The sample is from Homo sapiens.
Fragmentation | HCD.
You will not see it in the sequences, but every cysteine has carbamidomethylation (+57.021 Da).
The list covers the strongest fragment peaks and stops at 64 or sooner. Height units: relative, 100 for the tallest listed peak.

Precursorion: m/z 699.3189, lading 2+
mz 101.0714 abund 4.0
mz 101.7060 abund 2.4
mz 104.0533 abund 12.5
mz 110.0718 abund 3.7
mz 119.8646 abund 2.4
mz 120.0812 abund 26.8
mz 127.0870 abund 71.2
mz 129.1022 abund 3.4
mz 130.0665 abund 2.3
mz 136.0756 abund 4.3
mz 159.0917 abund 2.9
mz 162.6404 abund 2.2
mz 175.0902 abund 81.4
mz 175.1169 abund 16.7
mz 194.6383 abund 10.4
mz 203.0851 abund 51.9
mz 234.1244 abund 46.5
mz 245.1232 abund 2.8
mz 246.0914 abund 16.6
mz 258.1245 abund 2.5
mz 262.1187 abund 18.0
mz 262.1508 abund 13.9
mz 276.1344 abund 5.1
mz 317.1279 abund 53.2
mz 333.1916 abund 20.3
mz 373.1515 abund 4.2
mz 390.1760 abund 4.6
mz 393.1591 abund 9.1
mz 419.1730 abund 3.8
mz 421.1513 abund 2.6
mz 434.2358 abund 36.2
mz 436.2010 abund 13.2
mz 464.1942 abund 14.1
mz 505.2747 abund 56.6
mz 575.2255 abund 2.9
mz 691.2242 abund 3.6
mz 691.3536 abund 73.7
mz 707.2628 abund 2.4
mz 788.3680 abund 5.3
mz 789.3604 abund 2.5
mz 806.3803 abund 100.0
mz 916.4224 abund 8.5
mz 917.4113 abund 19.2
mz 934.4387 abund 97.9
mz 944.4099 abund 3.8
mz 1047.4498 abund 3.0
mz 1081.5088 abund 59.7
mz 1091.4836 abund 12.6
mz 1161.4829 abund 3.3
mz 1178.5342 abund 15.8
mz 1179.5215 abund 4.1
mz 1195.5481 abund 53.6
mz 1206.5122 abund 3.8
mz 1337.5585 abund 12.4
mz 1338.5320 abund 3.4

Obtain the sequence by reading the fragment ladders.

The precursor at m/z 699.3189, charge 2+, has a neutral mass of 1396.623 Da.

We read the y series from the C-terminus, starting from water plus a proton (19.018):
y1 175.1169: +156.0991 = R
y2 262.1508: +87.0339 = S
y3 333.1916: +71.0408 = A
y4 434.2358: +101.0442 = T
y5 505.2747: +71.0389 = A
y6 691.3536: +186.0789 = W
y7 806.3803: +115.0267 = D
y8 934.4387: +128.0584 = Q
y9 1081.5088: +147.0701 = F
y10 1195.5481: +114.0393 = N
Between the last y ion and the whole peptide (MH+): 202.08 = a gap that may be A + M, or T + T (this step gives no order)

b series from the N-terminal end, starting value H+ (1.007):
b2 203.0851: +202.0778 = a gap that may be A + M, or D + S, or T + T (this step gives no order)
b3 317.1279: +114.0428 = N
b4 464.1942: +147.0663 = F

These singly charged ions give only part of the sequence: <202.0778>NFQDWATASR.

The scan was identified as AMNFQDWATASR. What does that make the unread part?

- AM: calculated 202.078, observed 202.0778
The whole peptide comes to 1396.619 Da, against 1396.623 measured.

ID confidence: 0.99
Annotation: 101.0714: immonium Q | 104.0533: immonium M | 120.0812: immonium F | 159.0917: immonium W | 175.0902: a2 | 175.1169: y1 | 203.0851: b2 | 234.1244: int(NF-CO) | 245.1232: y2-NH3 | 246.0914: int(MN) | 258.1245: int(WA) | 262.1187: int(NF) | 262.1508: y2 | 276.1344: int(FQ) | 317.1279: b3 | 333.1916: y3 | 373.1515: int(DWA) | 390.1760: int(NFQ) | 393.1591: int(MNF) | 434.2358: y4 | 436.2010: a4 | 464.1942: b4 | 505.2747: y5 | 575.2255: b5-NH3 | 691.3536: y6 | 788.3680: y7-H2O | 789.3604: y7-NH3 | 806.3803: y7 | 916.4224: y8-H2O | 917.4113: y8-NH3 | 934.4387: y8 | 1081.5088: y9 | 1178.5342: y10-NH3 | 1195.5481: y10